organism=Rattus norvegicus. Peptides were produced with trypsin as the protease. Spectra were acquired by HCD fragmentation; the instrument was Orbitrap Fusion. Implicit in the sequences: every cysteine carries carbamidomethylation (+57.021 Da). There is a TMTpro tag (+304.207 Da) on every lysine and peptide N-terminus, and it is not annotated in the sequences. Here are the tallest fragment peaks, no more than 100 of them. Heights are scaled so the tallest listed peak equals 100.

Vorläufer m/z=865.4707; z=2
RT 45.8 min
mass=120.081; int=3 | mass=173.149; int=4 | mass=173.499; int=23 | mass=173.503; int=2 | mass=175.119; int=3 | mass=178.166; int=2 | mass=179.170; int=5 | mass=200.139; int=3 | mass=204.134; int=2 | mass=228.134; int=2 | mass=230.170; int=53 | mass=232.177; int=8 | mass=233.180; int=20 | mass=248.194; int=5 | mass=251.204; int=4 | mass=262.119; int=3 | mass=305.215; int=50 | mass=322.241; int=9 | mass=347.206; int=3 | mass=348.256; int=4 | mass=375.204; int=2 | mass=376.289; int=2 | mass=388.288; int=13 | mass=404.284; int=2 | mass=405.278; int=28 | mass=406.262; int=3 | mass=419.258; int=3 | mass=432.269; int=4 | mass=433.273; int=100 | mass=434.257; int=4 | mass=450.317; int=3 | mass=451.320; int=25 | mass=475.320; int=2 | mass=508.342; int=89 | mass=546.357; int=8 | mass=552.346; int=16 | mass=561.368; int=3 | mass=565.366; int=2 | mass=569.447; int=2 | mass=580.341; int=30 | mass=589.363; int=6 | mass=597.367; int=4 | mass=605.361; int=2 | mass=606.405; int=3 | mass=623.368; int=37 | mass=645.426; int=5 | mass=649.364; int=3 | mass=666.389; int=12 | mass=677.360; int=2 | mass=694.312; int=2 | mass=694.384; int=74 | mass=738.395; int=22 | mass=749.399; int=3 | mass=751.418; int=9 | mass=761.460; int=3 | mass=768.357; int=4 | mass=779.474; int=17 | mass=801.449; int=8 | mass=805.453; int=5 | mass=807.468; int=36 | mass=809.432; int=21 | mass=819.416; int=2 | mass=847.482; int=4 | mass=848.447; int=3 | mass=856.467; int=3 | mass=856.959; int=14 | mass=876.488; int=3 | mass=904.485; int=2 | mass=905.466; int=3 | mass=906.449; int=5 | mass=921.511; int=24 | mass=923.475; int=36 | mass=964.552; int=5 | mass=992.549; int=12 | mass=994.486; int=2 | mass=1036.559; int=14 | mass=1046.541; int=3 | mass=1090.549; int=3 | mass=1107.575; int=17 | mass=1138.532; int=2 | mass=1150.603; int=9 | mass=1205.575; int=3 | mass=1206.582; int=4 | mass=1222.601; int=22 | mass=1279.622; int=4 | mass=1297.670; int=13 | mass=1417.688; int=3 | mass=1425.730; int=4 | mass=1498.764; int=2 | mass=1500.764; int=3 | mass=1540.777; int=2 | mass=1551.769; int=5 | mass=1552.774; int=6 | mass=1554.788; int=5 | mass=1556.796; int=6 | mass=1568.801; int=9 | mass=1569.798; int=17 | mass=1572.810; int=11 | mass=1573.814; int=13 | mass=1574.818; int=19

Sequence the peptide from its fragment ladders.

Precursor record: m/z 865.4707 | charge 2+ | neutral mass 1728.927 Da.

Here is the y series, read from the C-terminus and starting from water plus a proton (19.018):
y1 451.320: +432.302 = K(+304.21)
y2 508.342: +57.022 = G
y3 623.368: +115.026 = D
y4 738.395: +115.027 = D
y5 809.432: +71.037 = A
y6 923.475: +114.043 = N
y7 1036.559: +113.084 = L/I
y8 1150.603: +114.044 = N
y9 1297.670: +147.067 = F
Intact peptide (MH+) less the final y ion: 432.26 = Q with the terminal +304.21

The b series is read from the N-terminus and starts from a proton (1.007):
b1 433.273: +432.266 = Q with the terminal +304.21
b2 580.341: +147.068 = F
b3 694.384: +114.043 = N
b4 807.468: +113.084 = L/I
b5 921.511: +114.043 = N
b6 992.549: +71.038 = A
b7 1107.575: +115.026 = D
b8 1222.601: +115.026 = D
b9 1279.622: +57.021 = G
From the last b ion to the whole peptide (MH+ - H2O): 432.30 = K(+304.21)

The peptide in the match is QFNINADDGK, at 1728.929 Da by calculation. The ladders do not distinguish L from I.

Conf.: near certain
Fragment ions:
120.08	imm F
200.14	int NI-CO
228.13	int NI
262.12	int FN
305.22	cleaved tag
375.20	int FNI
405.28	a1
433.27	b1
451.32	y1
508.34	y2
552.35	a2
580.34	b2
605.36	y3-H2O
623.37	y3
666.39	a3
677.36	b3-NH3
694.38	b3
738.40	y4
779.47	a4
807.47	b4
809.43	y5
856.47	p-H2O^2
856.96	p-NH3^2
904.49	b5-NH3
905.47	y6-H2O
906.45	y6-NH3
921.51	b5
923.48	y6
964.55	a6
992.55	b6
1036.56	y7
1090.55	b7-NH3
1107.58	b7
1150.60	y8
1205.58	b8-NH3
1206.58	b8-NH3 iso1
1222.60	b8
1279.62	b9
1297.67	y9